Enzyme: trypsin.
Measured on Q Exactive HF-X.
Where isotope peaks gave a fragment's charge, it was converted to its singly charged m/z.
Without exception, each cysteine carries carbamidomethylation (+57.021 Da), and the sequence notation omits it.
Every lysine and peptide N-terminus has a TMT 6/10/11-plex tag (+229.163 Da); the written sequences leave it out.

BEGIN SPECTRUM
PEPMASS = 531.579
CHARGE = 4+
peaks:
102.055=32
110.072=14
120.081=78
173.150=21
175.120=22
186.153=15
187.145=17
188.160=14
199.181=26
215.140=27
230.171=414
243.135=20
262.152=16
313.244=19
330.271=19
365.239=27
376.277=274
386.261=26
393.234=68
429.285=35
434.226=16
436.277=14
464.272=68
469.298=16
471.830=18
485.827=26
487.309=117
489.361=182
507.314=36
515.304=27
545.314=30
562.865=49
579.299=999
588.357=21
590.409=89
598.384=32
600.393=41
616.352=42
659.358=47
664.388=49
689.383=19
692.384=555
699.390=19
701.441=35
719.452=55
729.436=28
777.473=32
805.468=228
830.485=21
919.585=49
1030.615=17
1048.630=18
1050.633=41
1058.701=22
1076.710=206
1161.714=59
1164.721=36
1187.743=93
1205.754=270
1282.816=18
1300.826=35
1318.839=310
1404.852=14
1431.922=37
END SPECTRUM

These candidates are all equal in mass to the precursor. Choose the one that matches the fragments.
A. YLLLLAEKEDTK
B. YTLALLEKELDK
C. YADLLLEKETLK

C
Matched b and y ions by option: 2 for A, 2 for B and 14 for C.

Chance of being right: 99%
Fragment assignments: 579.30 b3+, 692.38 b4+, 230.17 whole tag, 1318.84 y7+, 376.28 y1+, 1205.75 y6+, 805.47 b5+, 1076.71 y5+, 489.36 y2+, 487.31 int(EK), 1187.74 y6-H2O+, 590.41 y3+, 393.23 b1+, 464.27 b2+, 719.45 y4+, 664.39 a4+, 616.35 int(EKE), 600.39 int(LEK), 1431.92 y8+, 1300.83 y7-H2O+, 701.44 y4-H2O+, 102.06 imm(E), 777.47 a5+, 729.44 int(LEKE), 365.24 a1+, 215.14 int(TL), 1058.70 y5-H2O+, 588.36 int(KET), 243.14 int(LE), 187.15 int(TL-CO), 469.30 int(EK-H2O), 436.28 a2+, 1404.85 b8+